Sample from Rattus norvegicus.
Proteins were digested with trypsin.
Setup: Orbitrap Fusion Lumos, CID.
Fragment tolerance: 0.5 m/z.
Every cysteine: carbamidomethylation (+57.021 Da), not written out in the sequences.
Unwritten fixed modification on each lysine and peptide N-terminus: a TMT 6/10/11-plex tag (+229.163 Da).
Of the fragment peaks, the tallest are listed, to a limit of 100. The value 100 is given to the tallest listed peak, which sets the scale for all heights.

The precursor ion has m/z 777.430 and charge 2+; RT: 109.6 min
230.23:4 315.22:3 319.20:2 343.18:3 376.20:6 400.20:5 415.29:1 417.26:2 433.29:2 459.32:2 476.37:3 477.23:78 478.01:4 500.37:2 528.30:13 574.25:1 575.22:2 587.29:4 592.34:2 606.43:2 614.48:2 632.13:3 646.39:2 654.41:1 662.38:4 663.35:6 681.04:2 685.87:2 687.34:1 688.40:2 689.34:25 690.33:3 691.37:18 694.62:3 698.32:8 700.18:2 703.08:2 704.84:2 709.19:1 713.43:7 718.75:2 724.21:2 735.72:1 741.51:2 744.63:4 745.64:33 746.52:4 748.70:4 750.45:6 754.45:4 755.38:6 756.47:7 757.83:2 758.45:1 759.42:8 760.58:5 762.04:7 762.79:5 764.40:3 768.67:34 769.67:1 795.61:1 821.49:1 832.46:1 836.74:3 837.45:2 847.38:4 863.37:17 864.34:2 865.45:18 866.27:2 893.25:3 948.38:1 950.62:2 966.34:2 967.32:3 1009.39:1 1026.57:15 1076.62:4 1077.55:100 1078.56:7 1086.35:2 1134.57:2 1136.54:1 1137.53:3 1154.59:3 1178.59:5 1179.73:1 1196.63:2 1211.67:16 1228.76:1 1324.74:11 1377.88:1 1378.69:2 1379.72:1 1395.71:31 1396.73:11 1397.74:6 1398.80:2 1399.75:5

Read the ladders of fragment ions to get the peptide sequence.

The precursor ion (m/z 777.430, charge 2+) has a neutral mass of 1552.845 Da.

Stepping through the y ions from the C-terminus, beginning from water plus a proton (19.018):
y1 376.20: +357.18 = K(+229.16)
y2 477.23: +101.03 = T
y3 592.34: +115.11 = D
y4 689.34: +97.00 = P
y6 863.37: +174.03 = possibly S + S
y7 1026.57: +163.20 = Y
y8 1154.59: +128.02 = Q
y9 1211.67: +57.08 = G
The whole peptide (MH+) lies 342.18 above the last y ion, matching L/I with the terminal +229.16

Reading the b ions from the N-terminus, with a proton (1.007) as the start:
b1 343.18: +342.17 = L/I with the terminal +229.16
b2 400.20: +57.02 = G
b3 528.30: +128.10 = Q
b4 691.37: +163.07 = Y
b6 865.45: +174.08 = possibly S + S
b8 1077.55: +212.10 = perhaps D + P, or L/I + V (order unknown)
b9 1178.59: +101.04 = T
Step from the final b ion to the whole peptide (MH+ - H2O): 357.25 = K(+229.16)

Result: LGQY<174.08>PDTK, incomplete where a mass is shown. L is written for L/I.

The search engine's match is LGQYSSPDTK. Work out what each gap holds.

174.08 Da is SS, whose residues add up to 174.064.
Total: 1552.850 Da calculated, 1552.845 Da from the precursor.

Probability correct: 0.99
Ion assignments: 376.20 y1+, 477.23 y2+, 592.34 y3+, 689.34 y4+, 863.37 y6+, 1026.57 y7+, 1154.59 y8+, 1211.67 y9+, 343.18 b1+, 400.20 b2+, 528.30 b3+, 691.37 b4+, 865.45 b6+, 1077.55 b8+, 1178.59 b9+, 759.42 y5-NH3+, 1137.53 y8-NH3+, 847.38 b6-H2O+, 315.22 a1+, 500.37 a3+, 663.35 a4+, 750.45 a5+, 837.45 a6+, 768.67 precursor-H2O++, 690.33 y4+ 13C, 864.34 y6+ 13C, 866.27 b6+ 13C, 1078.56 b8+ 13C, 1179.73 b9+ 13C